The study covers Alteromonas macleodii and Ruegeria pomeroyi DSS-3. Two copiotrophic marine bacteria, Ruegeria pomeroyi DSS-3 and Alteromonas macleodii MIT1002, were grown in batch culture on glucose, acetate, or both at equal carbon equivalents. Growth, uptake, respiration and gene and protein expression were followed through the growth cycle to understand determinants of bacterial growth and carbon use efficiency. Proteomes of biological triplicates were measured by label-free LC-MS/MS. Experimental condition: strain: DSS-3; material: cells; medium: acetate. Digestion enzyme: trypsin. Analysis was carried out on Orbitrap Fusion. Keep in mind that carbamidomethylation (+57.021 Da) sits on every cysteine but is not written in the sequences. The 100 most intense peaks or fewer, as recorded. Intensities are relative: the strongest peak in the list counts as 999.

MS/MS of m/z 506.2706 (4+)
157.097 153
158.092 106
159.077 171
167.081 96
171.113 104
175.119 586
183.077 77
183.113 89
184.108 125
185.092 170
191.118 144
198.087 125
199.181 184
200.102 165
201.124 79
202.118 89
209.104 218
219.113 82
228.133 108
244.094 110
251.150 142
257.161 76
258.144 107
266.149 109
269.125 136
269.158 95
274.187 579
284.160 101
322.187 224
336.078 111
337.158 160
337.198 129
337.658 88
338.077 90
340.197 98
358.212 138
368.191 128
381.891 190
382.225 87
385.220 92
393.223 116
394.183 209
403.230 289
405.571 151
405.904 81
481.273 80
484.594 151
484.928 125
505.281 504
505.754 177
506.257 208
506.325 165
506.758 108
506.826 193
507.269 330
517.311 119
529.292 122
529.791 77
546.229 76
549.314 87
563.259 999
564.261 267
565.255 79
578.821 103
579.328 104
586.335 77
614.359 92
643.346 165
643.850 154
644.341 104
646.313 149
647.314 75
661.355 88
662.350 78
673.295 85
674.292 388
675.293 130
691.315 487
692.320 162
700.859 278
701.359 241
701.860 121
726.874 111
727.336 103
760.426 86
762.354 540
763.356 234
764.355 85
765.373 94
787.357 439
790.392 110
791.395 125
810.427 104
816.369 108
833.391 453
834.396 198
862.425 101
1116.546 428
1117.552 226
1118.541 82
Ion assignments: 563.259 (y4), 175.119 (y1), 274.187 (y2), 762.354 (y6), 691.315 (y5), 833.391 (y7), 1116.546 (y10), 674.292 (y5-NH3), 403.230 (y3), 564.261 (y4 isotope), 763.356 (y6 isotope), 1117.552 (y10 isotope), 322.187 (int(ALH)), 209.104 (int(HA)), 834.396 (y7 isotope), 159.077 (int(GT)), 185.092 (int(PS)), 200.102 (int(AQ)), 692.320 (y5 isotope), 337.158 (y5-H2O^2), 157.097 (int(GV)), 251.150 (int(LH)), 269.125 (b4-H2O), 675.293 (y5-NH3 isotope), 337.198 (int(HAK)), 368.191 (b5-H2O), 393.223 (int(ALHA)), 726.874 (y13^2), 266.149 (int(PSV-H2O)), 228.133 (int(GVA)), 816.369 (y7-NH3), 258.144 (int(TGV)), 158.092 (y1-NH3), 171.113 (int(VA)), 810.427 (b17^2), 284.160 (int(PSV)), 167.081 (int(PS-H2O)), 385.220 (y3-H2O), 202.118 (y3^2), 337.658 (y5-H2O^2 isotope), 764.355 (y6 2nd isotope), 586.335 (b13-H2O^2), 257.161 (y2-NH3), 546.229 (y4-NH3)
Peptide: AGTGVALHAKPSVAAQCEVR
P(correct): 99%
Modifications: only the fixed ones; Calculated mass: 2021.0476 Da; Precursor mass error: +2.8 ppm; Matched intensity: 55%; Backbone bonds with an ion: 9 of 19; From protein: Phosphoserine phosphatase (serB-2, Q5LN59); Protein positions: 260-279; Measured neutral mass: 2021.053 Da; Order not fixed by the main ion series: A1-L7, H8-K10, P11-V13